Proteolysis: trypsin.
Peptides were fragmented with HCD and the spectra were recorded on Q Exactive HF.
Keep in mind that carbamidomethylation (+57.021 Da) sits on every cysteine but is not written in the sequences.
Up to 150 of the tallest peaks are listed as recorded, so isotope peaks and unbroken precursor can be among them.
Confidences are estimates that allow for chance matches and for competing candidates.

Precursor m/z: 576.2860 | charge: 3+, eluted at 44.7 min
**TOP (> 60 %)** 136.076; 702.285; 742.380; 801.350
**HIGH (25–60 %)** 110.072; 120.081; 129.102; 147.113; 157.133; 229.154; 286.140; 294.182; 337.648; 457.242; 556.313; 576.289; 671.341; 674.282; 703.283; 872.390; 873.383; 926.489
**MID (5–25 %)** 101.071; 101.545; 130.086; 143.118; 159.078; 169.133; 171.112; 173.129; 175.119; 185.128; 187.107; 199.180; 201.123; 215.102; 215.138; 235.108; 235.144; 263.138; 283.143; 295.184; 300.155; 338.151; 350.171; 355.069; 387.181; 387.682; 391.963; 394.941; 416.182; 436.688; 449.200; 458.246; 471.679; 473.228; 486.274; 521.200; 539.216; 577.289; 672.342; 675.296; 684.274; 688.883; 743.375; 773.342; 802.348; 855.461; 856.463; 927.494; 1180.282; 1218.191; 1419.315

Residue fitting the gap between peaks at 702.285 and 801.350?
The interval measures 99.065 and matches valine (V), residue mass 99.068.

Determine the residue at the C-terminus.
K, lysine.

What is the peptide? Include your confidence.
TGAHDGYVALADVYFK
Confidence: confident, 99%

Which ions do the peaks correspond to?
{"136.08": "imm. Y", "702.29": "b7", "742.38": "y6", "801.35": "b8", "147.11": "y1", "294.18": "y2", "157.13": "internal-AL-28", "110.07": "imm. H", "872.39": "b9", "671.34": "y5", "556.31": "y4", "457.24": "y3", "129.10": "y1-18", "926.49": "y8", "286.14": "internal-ADV", "120.08": "imm. F", "576.29": "p^3", "703.28": "b7 13C", "185.13": "internal-AL", "802.35": "b8 13C", "855.46": "y7", "235.14": "internal-YV-28", "856.46": "y7 13C", "263.14": "internal-YV", "539.22": "b6", "927.49": "y8 13C", "300.16": "internal-LAD", "295.18": "y2 13C", "684.27": "b7-18", "143.12": "internal-VA-28", "130.09": "y1-17", "672.34": "y5 13C", "159.08": "b2", "449.20": "internal-ADVY", "187.11": "internal-DV-28", "215.10": "internal-DV", "171.11": "internal-VA", "458.25": "y3 13C"}